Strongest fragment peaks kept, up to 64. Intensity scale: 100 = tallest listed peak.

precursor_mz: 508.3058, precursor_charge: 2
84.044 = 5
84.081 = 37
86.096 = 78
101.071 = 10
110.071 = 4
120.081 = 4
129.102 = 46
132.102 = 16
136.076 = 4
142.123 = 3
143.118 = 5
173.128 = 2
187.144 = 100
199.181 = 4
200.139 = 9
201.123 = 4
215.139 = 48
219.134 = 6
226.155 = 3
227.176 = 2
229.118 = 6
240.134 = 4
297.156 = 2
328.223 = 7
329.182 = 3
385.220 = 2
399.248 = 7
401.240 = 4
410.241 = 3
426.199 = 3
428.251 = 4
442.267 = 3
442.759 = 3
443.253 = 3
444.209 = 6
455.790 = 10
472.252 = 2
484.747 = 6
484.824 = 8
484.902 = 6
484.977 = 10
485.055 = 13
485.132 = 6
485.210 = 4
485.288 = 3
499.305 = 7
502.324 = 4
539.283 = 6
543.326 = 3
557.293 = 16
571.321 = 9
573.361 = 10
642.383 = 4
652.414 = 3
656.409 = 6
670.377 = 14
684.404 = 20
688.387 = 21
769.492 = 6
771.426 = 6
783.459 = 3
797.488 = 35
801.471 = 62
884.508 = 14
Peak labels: [(132.102, "y1"), (502.324, "y4"), (573.361, "y5"), (688.387, "y6"), (801.471, "y7"), (401.240, "y7^2+"), (215.139, "b2"), (328.223, "b3"), (443.253, "b4"), (642.383, "b6"), (771.426, "b7"), (884.508, "b8"), (442.759, "b8^2+"), (227.176, "y2-H2O"), (670.377, "y6-H2O"), (783.459, "y7-H2O"), (187.144, "a2"), (499.305, "prec-H2O^2+"), (200.139, "internal-AK"), (201.123, "internal-LD-CO"), (229.118, "internal-LD"), (329.182, "internal-AKE"), (428.251, "internal-LDAK"), (442.267, "internal-AKEL"), (444.209, "internal-DAKE"), (84.044, "imm. E-H2O"), (84.081, "imm. K-NH3"), (86.096, "imm. L/I")]
Assignment: TLLDAKELL (confident, 99%)
PTMs: none | Elemental formula: C46H82N10O15 | Calculated mass: 1014.5961 Da | Precursor error: +0.9 ppm | Bond coverage: 7 of 8 | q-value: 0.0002 | Species: Homo sapiens | Precursor neutral mass: 1014.597 Da | Order not fixed by the main ion series: T1-L2

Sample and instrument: Organism: Homo sapiens. Experimental condition: run type: fraction series; strain: SK-N-MC expressing HLA-A*02:01; material: cells; health: Ewing sarcoma; treatment: interferon gamma; dose: 100 IU/mL; time: 24 h; extract: HLA class I peptides (bb7.2 immunoprecipitation); fraction: 6. Enzyme field: none; sample not digested. Instrument: Orbitrap Fusion; fragmentation: HCD.